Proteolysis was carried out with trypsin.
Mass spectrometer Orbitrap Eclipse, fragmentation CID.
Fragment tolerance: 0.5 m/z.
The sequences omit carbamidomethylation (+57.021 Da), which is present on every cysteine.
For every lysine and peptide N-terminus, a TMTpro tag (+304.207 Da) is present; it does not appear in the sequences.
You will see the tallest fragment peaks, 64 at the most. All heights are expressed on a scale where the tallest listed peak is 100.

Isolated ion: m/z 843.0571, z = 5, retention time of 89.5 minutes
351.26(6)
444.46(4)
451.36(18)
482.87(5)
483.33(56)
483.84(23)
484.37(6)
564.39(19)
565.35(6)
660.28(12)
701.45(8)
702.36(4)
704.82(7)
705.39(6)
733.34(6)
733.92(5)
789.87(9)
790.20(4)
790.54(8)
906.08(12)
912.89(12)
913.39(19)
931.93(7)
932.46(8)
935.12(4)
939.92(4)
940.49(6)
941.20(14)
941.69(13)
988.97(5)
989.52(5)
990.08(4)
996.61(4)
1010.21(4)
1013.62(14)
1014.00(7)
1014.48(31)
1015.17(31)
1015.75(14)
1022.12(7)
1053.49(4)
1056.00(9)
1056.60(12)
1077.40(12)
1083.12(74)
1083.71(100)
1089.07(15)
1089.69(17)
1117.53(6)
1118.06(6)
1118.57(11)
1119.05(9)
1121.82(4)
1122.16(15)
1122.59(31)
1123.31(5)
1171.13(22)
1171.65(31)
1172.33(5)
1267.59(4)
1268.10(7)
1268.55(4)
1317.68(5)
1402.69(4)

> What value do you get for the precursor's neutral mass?
Result 4210.249 Da; calc: (m/z − 1.00728) × 5.

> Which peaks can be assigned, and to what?
451.36: y1 +K
564.39: y2 +L
701.45: y3 +H
351.26: y3²⁺
1117.53: y16²⁺
1267.59: y19²⁺ +SNV
1083.12: y27³⁺
483.33: b3²⁺ +LKD
789.87: b10²⁺
989.52: b14²⁺
1118.57: b16²⁺ +EE
1056.00: b24³⁺
1089.07: b25³⁺ +V
1122.16: b26³⁺ +V
1171.13: b27³⁺ +F
1015.75: y25-H2O³⁺
565.35: y2 iso1
702.36: y3 iso1

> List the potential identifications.
LKDPSGSDGLVSNVEEIETEGDREVVFHLK - 99%

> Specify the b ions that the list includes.
b3, b10, b14, b16, b24, b25, b26 and b27.

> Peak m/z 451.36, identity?
The peak at m/z 451.36 is assigned to y1, which represents the last residue (K), charge 1+.